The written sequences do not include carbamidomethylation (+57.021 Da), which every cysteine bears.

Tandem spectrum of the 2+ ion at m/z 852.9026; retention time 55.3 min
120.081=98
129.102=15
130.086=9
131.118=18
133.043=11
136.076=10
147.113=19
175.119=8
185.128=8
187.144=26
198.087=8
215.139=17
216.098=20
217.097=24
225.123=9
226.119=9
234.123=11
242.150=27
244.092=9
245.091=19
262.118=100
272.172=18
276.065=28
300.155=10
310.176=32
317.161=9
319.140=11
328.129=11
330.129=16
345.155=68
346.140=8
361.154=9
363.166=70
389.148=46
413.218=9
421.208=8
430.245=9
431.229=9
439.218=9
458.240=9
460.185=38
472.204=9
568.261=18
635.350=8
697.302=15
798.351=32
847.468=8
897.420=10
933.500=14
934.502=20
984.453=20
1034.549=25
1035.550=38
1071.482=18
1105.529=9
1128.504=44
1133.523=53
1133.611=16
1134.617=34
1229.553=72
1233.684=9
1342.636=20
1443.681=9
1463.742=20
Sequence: FNTLTGSSVTEEEYK 0.99
PTMs: none; Monoisotopic mass: 1703.7890 Da; Precursor error: +1.0 ppm; Matched intensity: 57%; Cleavages seen: 13 of 14; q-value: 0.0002; Order not fixed by the main ion series: F1-N2
Labelled peaks:
120.081=98 immonium F
129.102=15 y(1)-H2O
130.086=9 y(1)-NH3
131.118=18 n/a
133.043=11 n/a
136.076=10 immonium Y
147.113=19 y(1)
175.119=8 n/a
185.128=8 n/a
187.144=26 int(TL-CO)
198.087=8 int(NT-H2O)
215.139=17 int(TL)
216.098=20 int(NT)
217.097=24 n/a
225.123=9 n/a
226.119=9 n/a
234.123=11 a(2)
242.150=27 n/a
244.092=9 n/a
245.091=19 b(2)-NH3
262.118=100 b(2)
272.172=18 n/a
276.065=28 n/a
300.155=10 n/a
310.176=32 y(2)
317.161=9 n/a
319.140=11 n/a
328.129=11 n/a
330.129=16 n/a
345.155=68 b(3)-H2O
346.140=8 b(3)-NH3
361.154=9 n/a
363.166=70 b(3)
389.148=46 n/a
413.218=9 n/a
421.208=8 y(3)-H2O
430.245=9 n/a
431.229=9 n/a
439.218=9 y(3)
458.240=9 b(4)-H2O
460.185=38 n/a
472.204=9 n/a
568.261=18 y(4)
635.350=8 n/a
697.302=15 y(5)
798.351=32 y(6)
847.468=8 n/a
897.420=10 y(7)
933.500=14 n/a
934.502=20 n/a
984.453=20 y(8)
1034.549=25 n/a
1035.550=38 n/a
1071.482=18 y(9)
1105.529=9 n/a
1128.504=44 y(10)
1133.523=53 n/a
1133.611=16 n/a
1134.617=34 n/a
1229.553=72 y(11)
1233.684=9 n/a
1342.636=20 y(12)
1443.681=9 y(13)
1463.742=20 n/a
Looks chimeric with: LQDDVVTSTSTATIPR (2+, m/z 852.45): y(1) at 175.119, b(2) at 242.150, y(2) at 272.172, b(4) at 472.204, y(9) at 933.500, y(10) at 1034.549, y(11) at 1133.611

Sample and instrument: Proteins were proteolysed with trypsin. The spectra were recorded on Q Exactive.